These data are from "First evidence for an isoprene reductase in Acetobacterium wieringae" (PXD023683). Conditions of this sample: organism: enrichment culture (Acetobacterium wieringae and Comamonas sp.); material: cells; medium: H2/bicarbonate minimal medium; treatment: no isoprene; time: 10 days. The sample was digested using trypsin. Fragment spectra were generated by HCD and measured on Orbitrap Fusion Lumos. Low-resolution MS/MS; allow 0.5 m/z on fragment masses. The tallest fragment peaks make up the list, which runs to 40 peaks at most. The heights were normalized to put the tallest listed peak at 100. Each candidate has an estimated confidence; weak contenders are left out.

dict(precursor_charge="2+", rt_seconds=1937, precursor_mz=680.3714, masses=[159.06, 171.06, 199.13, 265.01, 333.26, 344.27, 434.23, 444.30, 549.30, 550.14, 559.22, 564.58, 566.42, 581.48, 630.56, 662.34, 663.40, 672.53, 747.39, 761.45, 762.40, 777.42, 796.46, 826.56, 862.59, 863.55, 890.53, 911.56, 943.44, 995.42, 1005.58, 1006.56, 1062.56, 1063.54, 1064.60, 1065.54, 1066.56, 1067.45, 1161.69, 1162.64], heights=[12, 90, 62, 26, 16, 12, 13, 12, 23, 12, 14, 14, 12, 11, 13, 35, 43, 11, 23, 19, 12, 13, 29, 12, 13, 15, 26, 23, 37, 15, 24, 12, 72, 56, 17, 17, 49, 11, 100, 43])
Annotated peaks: 333.26 -> y3 +SVK, 434.23 -> y4 +T, 549.30 -> y5 +D, 662.34 -> y6 +L, 761.45 -> y7 +V, 890.53 -> y8 +E, 1005.58 -> y9 +D, 1062.56 -> y10 +G, 1161.69 -> y11 +V, 581.48 -> y11^2, 199.13 -> b2 +VV, 171.06 -> a2, 762.40 -> y7 M+1, 1006.56 -> y9 M+1, 1063.54 -> y10 M+1, 1162.64 -> y11 M+1
Peptide call: VVVGDEVLDTSVK
Estimated confidence: confident, 99%
PTMs: none
Intensity explained: 57%
Backbone bonds with an ion: 9 of 12
Neutral mass: 1358.728 Da
Stretches of unproven order: S11-K13